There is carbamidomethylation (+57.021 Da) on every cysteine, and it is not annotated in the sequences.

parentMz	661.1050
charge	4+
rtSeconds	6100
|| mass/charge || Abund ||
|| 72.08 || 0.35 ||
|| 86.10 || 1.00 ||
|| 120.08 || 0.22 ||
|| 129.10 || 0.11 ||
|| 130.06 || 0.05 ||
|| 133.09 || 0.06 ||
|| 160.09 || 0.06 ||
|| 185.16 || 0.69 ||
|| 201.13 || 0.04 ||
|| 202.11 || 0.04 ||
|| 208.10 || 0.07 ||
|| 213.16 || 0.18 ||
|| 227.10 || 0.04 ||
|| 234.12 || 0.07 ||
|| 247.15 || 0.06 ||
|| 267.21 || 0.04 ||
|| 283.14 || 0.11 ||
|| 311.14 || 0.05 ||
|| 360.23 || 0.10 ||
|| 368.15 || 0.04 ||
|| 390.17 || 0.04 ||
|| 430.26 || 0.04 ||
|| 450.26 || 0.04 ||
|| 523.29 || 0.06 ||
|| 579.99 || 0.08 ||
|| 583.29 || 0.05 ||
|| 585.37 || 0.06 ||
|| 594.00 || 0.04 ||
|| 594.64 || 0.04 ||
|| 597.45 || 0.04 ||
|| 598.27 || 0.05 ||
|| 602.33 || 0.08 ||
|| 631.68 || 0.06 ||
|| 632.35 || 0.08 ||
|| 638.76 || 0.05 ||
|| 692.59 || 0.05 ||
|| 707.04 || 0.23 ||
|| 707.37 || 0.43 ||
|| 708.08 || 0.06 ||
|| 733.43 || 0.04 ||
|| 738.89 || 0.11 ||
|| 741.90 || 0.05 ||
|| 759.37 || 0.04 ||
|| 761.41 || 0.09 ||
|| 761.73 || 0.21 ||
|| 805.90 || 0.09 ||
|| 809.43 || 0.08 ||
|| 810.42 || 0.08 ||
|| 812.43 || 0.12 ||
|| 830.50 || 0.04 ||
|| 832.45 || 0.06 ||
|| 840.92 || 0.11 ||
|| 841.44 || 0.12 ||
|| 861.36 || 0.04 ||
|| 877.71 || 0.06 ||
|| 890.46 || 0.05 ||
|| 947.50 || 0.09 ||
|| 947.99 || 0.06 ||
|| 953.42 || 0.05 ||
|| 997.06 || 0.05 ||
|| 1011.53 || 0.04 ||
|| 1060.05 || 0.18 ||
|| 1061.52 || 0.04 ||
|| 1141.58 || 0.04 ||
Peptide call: LVFYPEIVGFIEEEKDRFPSVK
ID confidence: 0.99
Could also be: none
Formula: C126H189N27O35 | Theoretical neutral mass: 2640.3839 Da | Precursor error: +2.6 ppm | Intensity explained: 69% | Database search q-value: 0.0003 | Neutral mass: 2640.391 Da | Order not fixed by the main ion series: L1-V2, I11-D16, R17-F18, P19-V21
Explained peaks:
immonium L/I 86.10
a2 185.16
y18³⁺+i 707.37
immonium V 72.08
y18³⁺ 707.04
immonium F 120.08
y18²⁺ 1060.05
b2 213.16
y13²⁺ 812.43
y1-H2O 129.10
y14²⁺ 840.92
y12²⁺ 738.89
FY-CO internal 283.14
b3 360.23
y19³⁺ 761.41
y20³⁺ 810.42
b5-H2O 602.33
b21³⁺ 832.45
y16³⁺ 631.68
b4 523.29
VF internal 247.15
y15²⁺ 890.46
FY internal 311.14
y4 430.26
y17²⁺ 1011.53
y6 733.43
y19²⁺ 1141.58
YPE internal 390.17

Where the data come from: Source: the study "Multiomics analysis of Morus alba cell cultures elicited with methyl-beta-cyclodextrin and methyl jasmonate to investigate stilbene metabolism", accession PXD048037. Biological source: Morus alba. The sample: material: suspension culture cells; extract: total protein, phenol extraction, tryptic digest; time: 24 h. Proteins were proteolysed with trypsin. Instrument used: 6550 iFunnel Q-TOF LC/MS. Fragmentation used: CID.